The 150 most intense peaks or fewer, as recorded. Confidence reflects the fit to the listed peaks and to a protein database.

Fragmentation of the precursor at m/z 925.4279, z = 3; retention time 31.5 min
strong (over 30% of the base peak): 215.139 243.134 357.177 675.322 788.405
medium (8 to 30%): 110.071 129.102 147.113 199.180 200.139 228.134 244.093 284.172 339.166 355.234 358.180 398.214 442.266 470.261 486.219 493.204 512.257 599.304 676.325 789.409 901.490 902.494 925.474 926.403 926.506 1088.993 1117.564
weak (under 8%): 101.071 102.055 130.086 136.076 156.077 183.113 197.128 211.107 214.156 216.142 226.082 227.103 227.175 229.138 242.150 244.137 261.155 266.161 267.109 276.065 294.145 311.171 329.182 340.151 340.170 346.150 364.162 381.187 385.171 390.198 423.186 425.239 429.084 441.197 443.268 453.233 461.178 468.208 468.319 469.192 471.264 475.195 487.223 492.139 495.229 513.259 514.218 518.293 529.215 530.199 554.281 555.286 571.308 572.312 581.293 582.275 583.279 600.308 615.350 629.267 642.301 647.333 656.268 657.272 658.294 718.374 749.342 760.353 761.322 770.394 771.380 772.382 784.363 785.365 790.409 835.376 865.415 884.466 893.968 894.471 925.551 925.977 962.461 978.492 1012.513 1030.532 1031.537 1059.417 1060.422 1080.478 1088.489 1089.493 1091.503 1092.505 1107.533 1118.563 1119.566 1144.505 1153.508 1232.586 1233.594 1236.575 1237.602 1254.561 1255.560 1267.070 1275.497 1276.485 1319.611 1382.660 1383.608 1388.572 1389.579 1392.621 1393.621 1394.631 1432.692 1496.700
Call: LENLEPEHEYKC(+57.02)DSEILYNNHK
Assignment confidence: secure, 99%
Modified residues: carbamidomethylation on C12
Matched intensity: 77%
Bond coverage: 18 of 21
Protein: Receptor-type tyrosine-protein phosphatase C (PTPRC, P08575)
Neutral mass: 2773.262 Da
Peaks accounted for: 102.055 [immonium E], 110.071 [immonium H], 129.102 [y1-H2O], 130.086 [y1-NH3], 136.076 [immonium Y], 147.113 [y1], 199.180 [IL-CO internal], 200.139 [NL-CO internal], 215.139 [a2], 216.142 [a2 isotope], 226.082 [EN-H2O internal], 227.103 [EP internal], 227.175 [IL internal], 228.134 [NL internal], 229.138 [NL internal isotope], 243.134 [b2], 244.093 [EN internal], 244.137 [b2 isotope], 266.161 [y2-H2O], 267.109 [EH internal], 276.065 [C(+57.02)D internal], 284.172 [y2], 329.182 [a3], 339.166 [b3-H2O], 340.151 [b3-NH3], 340.170 [b3-H2O isotope], 346.150 [PEH-H2O internal], 357.177 [b3], 358.180 [b3 isotope], 364.162 [PEH internal], 381.187 [y3-NH3], 398.214 [y3], 442.266 [a4], 443.268 [a4 isotope], 453.233 [b4-NH3], 470.261 [b4], 471.264 [b4 isotope], 486.219 [ENLE internal], 487.223 [ENLE internal isotope], 492.139 [C(+57.02)DSE internal], 493.204 [EPEH internal], 495.229 [y4-NH3], 512.257 [y4], 513.259 [y4 isotope], 529.215 [YNNH internal], 571.308 [a5], 572.312 [a5 isotope], 581.293 [b5-H2O], 582.275 [b5-NH3], 583.279 [b5-NH3 isotope], 599.304 [b5], 600.308 [b5 isotope], 656.268 [PEHEY internal], 657.272 [PEHEY internal isotope], 658.294 [y5-NH3], 675.322 [y5], 676.325 [y5 isotope], 771.380 [y6-NH3], 772.382 [y6-NH3 isotope], 784.363 [PEHEYK internal], 785.365 [PEHEYK internal isotope], 788.405 [y6], 789.409 [y6 isotope], 790.409 [y6 2nd isotope], 884.466 [y7-NH3], 901.490 [y7], 902.494 [y7 isotope], 962.461 [b8], 1012.513 [y8-H2O], 1030.532 [y8], 1031.537 [y8 isotope], 1088.489 [y17++], 1088.993 [y17++ isotope], 1089.493 [y17++ 2nd isotope], 1091.503 [b9], 1092.505 [b9 isotope], 1117.564 [y9], 1118.563 [y9 isotope], 1119.566 [y9 2nd isotope], 1144.505 [y18-NH3++], 1232.586 [y10], 1233.594 [y10 isotope], 1254.561 [b10], 1255.560 [b10 isotope], 1382.660 [b11], 1392.621 [y11], 1393.621 [y11 isotope], 1394.631 [y11 2nd isotope]

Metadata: Source organism: Homo sapiens. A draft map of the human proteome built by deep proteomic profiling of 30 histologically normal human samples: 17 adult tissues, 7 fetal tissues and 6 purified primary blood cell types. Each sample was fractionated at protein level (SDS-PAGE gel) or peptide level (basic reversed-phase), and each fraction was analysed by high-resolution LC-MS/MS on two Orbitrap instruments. The sample: clinical group: histologically normal; time: adult; material: B cells; extract: basic reversed-phase peptide fractionation; method: basic reversed-phase fractionation, LTQ Orbitrap Velos; fraction: 17. The protein sample was treated with trypsin for digestion. Precursor fragmentation: HCD.